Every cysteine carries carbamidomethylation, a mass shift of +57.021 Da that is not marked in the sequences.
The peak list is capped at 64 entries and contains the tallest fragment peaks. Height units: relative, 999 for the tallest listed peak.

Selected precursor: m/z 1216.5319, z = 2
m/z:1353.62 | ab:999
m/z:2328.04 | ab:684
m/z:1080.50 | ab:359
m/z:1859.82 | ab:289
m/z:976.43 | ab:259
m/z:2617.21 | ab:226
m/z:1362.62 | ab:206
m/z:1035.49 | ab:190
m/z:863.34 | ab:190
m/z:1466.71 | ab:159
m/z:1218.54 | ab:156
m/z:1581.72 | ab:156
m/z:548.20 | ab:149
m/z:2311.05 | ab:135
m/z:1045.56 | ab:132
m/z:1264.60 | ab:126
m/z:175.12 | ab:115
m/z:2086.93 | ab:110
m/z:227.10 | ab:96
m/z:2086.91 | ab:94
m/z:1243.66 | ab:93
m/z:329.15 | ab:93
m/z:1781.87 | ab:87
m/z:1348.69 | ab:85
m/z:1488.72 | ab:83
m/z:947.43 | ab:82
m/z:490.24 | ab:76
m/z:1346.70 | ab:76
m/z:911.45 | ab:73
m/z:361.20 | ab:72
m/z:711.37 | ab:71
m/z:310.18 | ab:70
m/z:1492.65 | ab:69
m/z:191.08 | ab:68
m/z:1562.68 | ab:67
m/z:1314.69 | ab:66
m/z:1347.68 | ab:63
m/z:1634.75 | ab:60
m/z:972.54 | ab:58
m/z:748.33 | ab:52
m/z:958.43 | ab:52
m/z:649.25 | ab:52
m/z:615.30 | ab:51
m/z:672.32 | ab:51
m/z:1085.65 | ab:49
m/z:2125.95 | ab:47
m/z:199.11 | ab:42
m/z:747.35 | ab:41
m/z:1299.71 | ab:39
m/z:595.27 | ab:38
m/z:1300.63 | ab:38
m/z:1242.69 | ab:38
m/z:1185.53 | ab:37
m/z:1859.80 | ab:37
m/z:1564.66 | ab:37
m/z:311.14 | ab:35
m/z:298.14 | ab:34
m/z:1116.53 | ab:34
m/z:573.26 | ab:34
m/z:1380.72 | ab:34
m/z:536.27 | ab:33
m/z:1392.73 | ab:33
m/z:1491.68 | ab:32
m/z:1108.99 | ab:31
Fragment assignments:
mz,ion
1859.82,y_18
329.15,b_4-18
911.45,y_9
711.37,y_7
310.18,y_2
1562.68,y_15
Proposed sequence: GSTTPEPEAAESCGFAEGGSTVYK (confidence 0.90)
Mods: only the fixed ones
Monoisotopic mass: 2431.0485 Da
Backbone bonds with an ion: 5 of 23
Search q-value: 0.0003
Protein: D,D-dipeptide-binding periplasmic protein DdpA (ddpA4, A0ABY3Z9P5)
Protein positions: 76-99
Taxon: Streptomyces rimosus
Measured neutral mass: 2431.049 Da

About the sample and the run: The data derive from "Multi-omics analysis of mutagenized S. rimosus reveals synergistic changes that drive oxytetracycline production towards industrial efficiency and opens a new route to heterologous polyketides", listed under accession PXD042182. The sample derives from Streptomyces rimosus subsp. rimosus. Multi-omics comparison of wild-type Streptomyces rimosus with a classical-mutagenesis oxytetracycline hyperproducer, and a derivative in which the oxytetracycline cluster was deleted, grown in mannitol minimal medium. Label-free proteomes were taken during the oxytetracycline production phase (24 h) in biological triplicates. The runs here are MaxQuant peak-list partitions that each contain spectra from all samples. Sample details: material: cells. Proteolysis was carried out with trypsin. These spectra were measured on Q Exactive HF. Peaks come from MaxQuant's processed lists, in which most multiply charged fragments are given as 1+.